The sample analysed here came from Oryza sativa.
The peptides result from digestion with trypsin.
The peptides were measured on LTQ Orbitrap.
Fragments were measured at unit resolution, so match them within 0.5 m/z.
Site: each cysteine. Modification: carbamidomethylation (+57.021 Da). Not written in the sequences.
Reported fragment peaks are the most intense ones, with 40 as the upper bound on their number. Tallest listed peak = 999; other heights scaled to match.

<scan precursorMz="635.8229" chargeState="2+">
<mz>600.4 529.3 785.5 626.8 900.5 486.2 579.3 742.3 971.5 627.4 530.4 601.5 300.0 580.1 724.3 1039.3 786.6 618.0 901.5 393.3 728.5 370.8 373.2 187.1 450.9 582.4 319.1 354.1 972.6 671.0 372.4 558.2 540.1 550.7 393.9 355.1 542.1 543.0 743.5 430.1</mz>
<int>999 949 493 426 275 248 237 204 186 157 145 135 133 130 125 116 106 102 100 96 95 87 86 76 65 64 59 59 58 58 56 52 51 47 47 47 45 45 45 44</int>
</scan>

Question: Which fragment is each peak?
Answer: 319.1 (y3) | 529.3 (y5) | 600.4 (y6) | 728.5 (y7) | 785.5 (y8) | 393.3 (y8++) | 900.5 (y9) | 450.9 (y9++) | 971.5 (y10) | 550.7 (y11++) | 579.3 (y12++) | 300.0 (b3) | 486.2 (b5) | 742.3 (b8) | 582.4 (y6-H2O) | 724.3 (b8-H2O) | 626.8 (prec-H2O++) | 530.4 (y5 iso1) | 601.5 (y6 iso1) | 743.5 (b8 iso1) | 786.6 (y8 iso1) | 901.5 (y9 iso1) | 972.6 (y10 iso1)

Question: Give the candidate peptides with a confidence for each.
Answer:
1) (+42.01)-AGEADGKAPLGSR - 99%